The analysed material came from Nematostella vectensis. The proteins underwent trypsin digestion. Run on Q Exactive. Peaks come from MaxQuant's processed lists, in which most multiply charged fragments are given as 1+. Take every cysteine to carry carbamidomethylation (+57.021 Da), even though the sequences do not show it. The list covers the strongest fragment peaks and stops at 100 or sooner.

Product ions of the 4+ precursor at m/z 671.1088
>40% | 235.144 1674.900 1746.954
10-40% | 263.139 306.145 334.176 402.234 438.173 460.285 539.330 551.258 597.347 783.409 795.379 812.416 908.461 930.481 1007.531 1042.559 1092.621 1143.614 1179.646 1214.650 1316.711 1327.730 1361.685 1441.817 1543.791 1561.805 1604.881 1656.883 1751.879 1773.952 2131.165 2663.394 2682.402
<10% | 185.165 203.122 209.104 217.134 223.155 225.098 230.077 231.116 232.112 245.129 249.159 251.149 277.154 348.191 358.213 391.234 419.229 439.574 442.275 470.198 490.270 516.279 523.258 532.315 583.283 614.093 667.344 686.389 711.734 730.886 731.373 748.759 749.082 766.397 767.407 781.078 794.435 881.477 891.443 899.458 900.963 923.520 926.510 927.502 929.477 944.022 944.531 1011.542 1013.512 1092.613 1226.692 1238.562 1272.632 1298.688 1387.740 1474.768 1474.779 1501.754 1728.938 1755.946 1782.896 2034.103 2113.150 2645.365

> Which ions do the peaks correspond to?
- y4, 460.285
- y5 +H, 597.347
- y7 +GE, 783.409
- y10 +PLV, 1092.613
- y11 +S, 1179.646
- y12 +H, 1316.711
- y12+++, 439.574
- y13 +A, 1387.740
- y14 +S, 1474.779
- y15 +S, 1561.805
- y16 +L, 1674.900
- y17 +V, 1773.952
- y18++ +L, 944.022
- y19 +F, 2034.103
- y20 +P, 2131.165
- y21+++ +L, 748.759
- y22+++ +H, 794.435
- b2 +ND, 230.077
- b4 +AH, 438.173
- b5 +L, 551.258
- b7 +PF, 795.379
- b8 +L, 908.461
- b9 +V, 1007.531
- y4-H2O, 442.275
- y12-H2O, 1298.688
- y15-H2O, 1543.791
- y16-H2O, 1656.883
- y17-H2O, 1755.946
- y20-H2O, 2113.150
- b8-NH3, 891.443
- b17-NH3, 1782.896
- a5, 523.258
- LPF internal, 358.213
- y18++ 13C, 944.531

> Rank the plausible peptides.
NDAHLPFLVLSSAHSPLVGEHTIAR (confidence 99%)